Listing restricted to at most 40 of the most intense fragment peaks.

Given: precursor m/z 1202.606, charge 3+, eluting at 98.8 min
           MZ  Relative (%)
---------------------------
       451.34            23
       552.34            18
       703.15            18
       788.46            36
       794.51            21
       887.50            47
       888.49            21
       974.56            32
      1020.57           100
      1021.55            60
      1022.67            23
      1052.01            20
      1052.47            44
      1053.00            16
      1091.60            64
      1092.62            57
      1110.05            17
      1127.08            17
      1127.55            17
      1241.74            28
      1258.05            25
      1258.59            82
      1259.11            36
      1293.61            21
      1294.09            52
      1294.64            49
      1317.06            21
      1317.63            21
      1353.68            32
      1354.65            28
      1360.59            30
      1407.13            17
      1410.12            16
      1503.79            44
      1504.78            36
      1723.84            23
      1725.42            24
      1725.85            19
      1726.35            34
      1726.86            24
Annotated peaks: y1 (451.34), y2 (552.34), y4 (794.51), y6 (1020.57), y7 (1091.60), y9 (1353.68), y15²⁺ (1052.47), y20²⁺ (1317.06), y21²⁺ (1360.59), y22²⁺ (1410.12), b5 (788.46), b6 (887.50), b7 (974.56), b10 (1241.74), b12 (1503.79), b18²⁺ (1127.55), b20²⁺ (1258.59), b21²⁺ (1294.09), b23²⁺ (1407.13), b6+i (888.49), y6+i (1021.55), y9+i (1354.65), b12+i (1504.78)
Sequence: [+304.2071]-NGVNVVSGPIFDYNYDGHFDAPEEITK[+304.2071] [fairly high]
Calculated monoisotopic mass: 3604.7971 Da
Cleavages seen: 11 of 26
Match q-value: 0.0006
Precursor neutral mass: 3604.796 Da

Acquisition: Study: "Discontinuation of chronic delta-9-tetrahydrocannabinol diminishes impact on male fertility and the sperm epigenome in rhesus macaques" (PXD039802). The analysed material came from Macaca mulatta. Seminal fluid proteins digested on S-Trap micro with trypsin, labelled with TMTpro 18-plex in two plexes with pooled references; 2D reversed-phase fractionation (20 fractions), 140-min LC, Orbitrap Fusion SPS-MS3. Enzymatic digestion was performed using trypsin. Measurements were performed with Orbitrap Fusion as the instrument. Expect fragment mass errors of up to 0.5 m/z.